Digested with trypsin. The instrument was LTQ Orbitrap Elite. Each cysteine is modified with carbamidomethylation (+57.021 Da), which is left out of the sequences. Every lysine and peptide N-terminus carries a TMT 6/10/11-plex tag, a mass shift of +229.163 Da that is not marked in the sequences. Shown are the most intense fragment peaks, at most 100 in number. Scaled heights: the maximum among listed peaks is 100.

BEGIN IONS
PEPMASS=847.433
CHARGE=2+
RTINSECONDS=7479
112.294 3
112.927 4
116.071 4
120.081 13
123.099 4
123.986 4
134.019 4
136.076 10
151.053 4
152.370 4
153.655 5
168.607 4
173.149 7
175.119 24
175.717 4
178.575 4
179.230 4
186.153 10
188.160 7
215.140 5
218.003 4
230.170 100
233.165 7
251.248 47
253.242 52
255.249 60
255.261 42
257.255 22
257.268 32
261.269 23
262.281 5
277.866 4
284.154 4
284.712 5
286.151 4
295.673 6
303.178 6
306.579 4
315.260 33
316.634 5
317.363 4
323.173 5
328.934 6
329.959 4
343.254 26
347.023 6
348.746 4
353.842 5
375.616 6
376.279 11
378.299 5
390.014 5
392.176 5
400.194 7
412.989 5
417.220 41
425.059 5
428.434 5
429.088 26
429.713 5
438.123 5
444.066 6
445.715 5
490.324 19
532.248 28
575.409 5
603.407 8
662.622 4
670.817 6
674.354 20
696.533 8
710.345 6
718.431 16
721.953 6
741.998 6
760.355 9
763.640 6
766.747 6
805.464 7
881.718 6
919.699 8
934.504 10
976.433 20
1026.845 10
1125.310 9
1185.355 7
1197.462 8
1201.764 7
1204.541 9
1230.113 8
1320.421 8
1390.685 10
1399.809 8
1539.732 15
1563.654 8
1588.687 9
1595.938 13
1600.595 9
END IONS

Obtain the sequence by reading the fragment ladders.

The precursor ion at m/z 847.433 carries charge 2+, so its neutral mass is 1692.851 Da.

y ions: C-terminus first, starting mass water plus a proton (19.018):
y1 175.119: +156.101 = R
y2 303.178: +128.059 = Q
y3 417.220: +114.042 = N
y4 532.248: +115.028 = D
y6 760.355: +228.107 = perhaps D + L/I, or E + V, or M + P (order unknown)
y8 976.433: +216.078 = perhaps D + T, or E + S (order unknown)
y10 1204.541: +228.108 = perhaps D + L/I, or E + V, or M + P (order unknown)
Step from the final y ion to the whole peptide (MH+): 489.32 = perhaps F + L/I, after taking off the terminal +229.16 (order unknown)

With a proton (1.007) as the starting point, the b ladder from the N-terminus reads:
b1 343.254: +342.247 = L/I with the terminal +229.16
b2 490.324: +147.070 = F
b3 603.407: +113.083 = L/I
b4 718.431: +115.024 = D
b5 805.464: +87.033 = S
b6 934.504: +129.040 = E

So far the sequence reads LFLDSE(228.107 Da)DNQR, with masses in place of the unread parts. L is written for L/I.

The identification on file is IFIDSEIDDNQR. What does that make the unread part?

Gap 228.107 -> ID (228.111)
Calculated mass 1692.852 Da; observed 1692.851 Da.

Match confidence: 0.99
Identified fragments: 230.17 = cleaved tag; 417.22 = y3+; 315.26 = a1+; 532.25 = y4+; 343.25 = b1+; 175.12 = y1+; 976.43 = y8+; 490.32 = b2+; 718.43 = b4+; 120.08 = immonium F; 934.50 = b6+; 1204.54 = y10+; 760.36 = y6+; 603.41 = b3+; 805.46 = b5+; 400.19 = y3-NH3+; 303.18 = y2+; 575.41 = a3+; 286.15 = y2-NH3+